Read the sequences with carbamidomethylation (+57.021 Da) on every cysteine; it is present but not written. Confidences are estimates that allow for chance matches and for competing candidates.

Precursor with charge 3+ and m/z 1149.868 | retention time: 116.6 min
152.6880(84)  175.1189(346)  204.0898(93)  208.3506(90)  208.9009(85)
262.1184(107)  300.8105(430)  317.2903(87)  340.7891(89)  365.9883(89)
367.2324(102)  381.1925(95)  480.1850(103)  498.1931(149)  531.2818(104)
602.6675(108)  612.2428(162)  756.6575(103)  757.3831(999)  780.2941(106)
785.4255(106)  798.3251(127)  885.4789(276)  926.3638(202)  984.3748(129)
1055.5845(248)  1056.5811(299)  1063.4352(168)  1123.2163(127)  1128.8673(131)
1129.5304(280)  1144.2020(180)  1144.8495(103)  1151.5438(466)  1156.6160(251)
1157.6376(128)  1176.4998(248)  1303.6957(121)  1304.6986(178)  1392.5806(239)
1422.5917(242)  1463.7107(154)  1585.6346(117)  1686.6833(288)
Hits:
#1 EGSSHNWQHITDQIGM[Oxidation]FCFTGLKPEQVER: 99%
Modified residues: oxidation on M16
Elemental formula: C149H223N43O48S2
Calculated mass: 3446.5772 Da
Explained intensity: 56%
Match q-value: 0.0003
Protein's organism: Rattus norvegicus
Measured neutral mass: 3446.582 Da
Assigned peaks: [(757.3831, "y6"), (175.1189, "y1"), (1056.5811, "y9 isotope"), (885.4789, "y7"), (1156.6160, "y10"), (1055.5845, "y9"), (1176.4998, "b10"), (1392.5806, "b12"), (926.3638, "b8"), (1144.2020, "p-NH3+++"), (1304.6986, "y11 isotope"), (1063.4352, "b9"), (612.2428, "b6"), (1463.7107, "y12"), (498.1931, "b5"), (798.3251, "b7"), (1303.6957, "y11"), (780.2941, "b7-H2O"), (531.2818, "y4"), (480.1850, "b5-H2O")]

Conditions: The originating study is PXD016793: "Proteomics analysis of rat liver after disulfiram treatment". Sample: Rattus norvegicus. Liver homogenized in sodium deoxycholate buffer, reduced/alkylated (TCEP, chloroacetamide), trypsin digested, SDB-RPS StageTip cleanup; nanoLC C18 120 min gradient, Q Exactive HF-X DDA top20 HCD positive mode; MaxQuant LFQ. Recorded for this sample: strain: Sprague-Dawley; material: liver; treatment: none (standard diet alone); dose: 0 mg/kg body weight; medium: standard diet; time: 12 weeks. The sample was digested using trypsin. Frag. method: HCD.